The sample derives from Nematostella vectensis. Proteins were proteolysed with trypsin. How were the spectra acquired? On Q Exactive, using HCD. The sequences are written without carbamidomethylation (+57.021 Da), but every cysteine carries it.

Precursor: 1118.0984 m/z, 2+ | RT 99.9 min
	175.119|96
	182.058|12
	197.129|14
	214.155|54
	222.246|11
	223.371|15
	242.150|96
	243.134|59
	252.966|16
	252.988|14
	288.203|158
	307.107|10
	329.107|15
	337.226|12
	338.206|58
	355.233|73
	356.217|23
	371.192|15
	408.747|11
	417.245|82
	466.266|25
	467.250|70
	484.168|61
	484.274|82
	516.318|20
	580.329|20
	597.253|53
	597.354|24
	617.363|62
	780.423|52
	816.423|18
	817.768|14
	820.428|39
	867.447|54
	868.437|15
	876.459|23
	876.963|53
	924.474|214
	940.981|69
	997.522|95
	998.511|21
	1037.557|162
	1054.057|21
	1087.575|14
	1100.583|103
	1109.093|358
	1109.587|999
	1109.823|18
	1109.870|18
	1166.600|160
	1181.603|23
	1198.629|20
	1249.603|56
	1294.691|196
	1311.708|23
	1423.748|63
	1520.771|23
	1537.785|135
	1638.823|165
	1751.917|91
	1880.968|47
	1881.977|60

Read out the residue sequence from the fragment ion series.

Precursor record: m/z 1118.0984 | charge 2+ | neutral mass 2234.182 Da.

The y ladder begins at 19.018 (water plus a proton) and is read from the C-terminus:
y1 175.119: +156.101 = R
y2 288.203: +113.084 = L/I
y3 417.245: +129.042 = E
y4 516.318: +99.073 = V
y5 617.363: +101.045 = T
y6 780.423: +163.060 = Y
y7 867.447: +87.024 = S
y8 924.474: +57.027 = G
y9 1037.557: +113.083 = L/I
y10 1166.600: +129.043 = E
y11 1294.691: +128.091 = K
y12 1423.748: +129.057 = E
y13 1537.785: +114.037 = N
y14 1638.823: +101.038 = T
y15 1751.917: +113.094 = L/I
y16 1880.968: +129.051 = E
From: last y ion; to: whole peptide (MH+); difference: 354.22 = an unresolved gap

b series, reading in from the N-terminus, initial value a proton (1.007):
b2 242.150: +241.143 = a gap that fits L/I + Q (order open)
b3 355.233: +113.083 = L/I
b4 484.274: +129.041 = E
b5 597.354: +113.080 = L/I
b(n) 1198.629: +601.275 = an unresolved gap
b(n) 1311.708: +113.079 = L/I

What the steps support is [gap 241.143]LELTNEKELGSYTVELR; they leave the rest open. Leu and Ile weigh the same, so both are written L.

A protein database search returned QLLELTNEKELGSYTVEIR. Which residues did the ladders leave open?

- QL: calculated 241.143, observed 241.143
The whole peptide comes to 2234.179 Da, against 2234.182 measured.

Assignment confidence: 99%
Labelled peaks: {"y1": 175.119, "y2": 288.203, "y3": 417.245, "y4": 516.318, "y5": 617.363, "y6": 780.423, "y7": 867.447, "y8": 924.474, "y9": 1037.557, "y10": 1166.600, "y11": 1294.691, "y12": 1423.748, "y13": 1537.785, "y14": 1638.823, "y15": 1751.917, "y15 2+": 876.459, "y16": 1880.968, "y16 2+": 940.981, "y17 2+": 997.522, "y18 2+": 1054.057, "b2": 242.150, "b3": 355.233, "b4": 484.274, "b5": 597.354, "b10": 1198.629, "b11": 1311.708, "y13-NH3": 1520.771, "b3-H2O": 337.226, "b3-NH3": 338.206, "b4-H2O": 466.266, "b4-NH3": 467.250, "b5-NH3": 580.329, "b10-NH3": 1181.603, "a2": 214.155, "p-H2O 2+": 1109.093, "p-NH3 2+": 1109.587, "LE internal": 243.134, "LLE internal": 356.217, "y16 isotope": 1881.977}